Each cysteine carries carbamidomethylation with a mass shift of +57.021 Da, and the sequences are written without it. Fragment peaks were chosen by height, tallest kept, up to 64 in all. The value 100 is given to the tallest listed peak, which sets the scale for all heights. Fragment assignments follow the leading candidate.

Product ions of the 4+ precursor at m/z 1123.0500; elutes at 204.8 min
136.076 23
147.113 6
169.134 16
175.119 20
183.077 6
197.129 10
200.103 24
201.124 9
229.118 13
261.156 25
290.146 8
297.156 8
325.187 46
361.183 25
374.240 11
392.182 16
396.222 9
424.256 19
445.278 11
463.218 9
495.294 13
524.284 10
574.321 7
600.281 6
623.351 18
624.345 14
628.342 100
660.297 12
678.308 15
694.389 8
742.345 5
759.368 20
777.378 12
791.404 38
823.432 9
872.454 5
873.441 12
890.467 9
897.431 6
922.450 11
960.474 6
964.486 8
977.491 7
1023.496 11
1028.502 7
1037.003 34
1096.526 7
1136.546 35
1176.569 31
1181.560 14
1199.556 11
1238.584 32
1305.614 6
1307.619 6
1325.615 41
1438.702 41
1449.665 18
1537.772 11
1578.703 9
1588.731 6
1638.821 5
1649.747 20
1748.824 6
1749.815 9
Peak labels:
136.08,imm Y
175.12,y1
290.15,y2
361.18,y3
392.18,internal-DLY
463.22,internal-DLYA
628.34,y6
791.40,y7
922.45,y8
1023.50,y9
1181.56,y11
1238.58,y12
1325.62,y13
1438.70,y14
1537.77,y15
1748.82,y17-NH3
1749.82,y17-NH3 13C
Leading candidate: [+43.0058]-IHETTYNSIMKCDIDIRKDLYANNVLSGGTTMYPGIADR
Reliability: high
Mods: carbamylation on the N-terminus | Mass error: +4.4 ppm | Bonds covered: 12 of 38

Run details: The sample under study is from Homo sapiens. Sample conditions: material: cells; extract: HLA class I bound peptides (immunoprecipitation); fraction: SCX fraction 1. MS/MS fragmentation: HCD.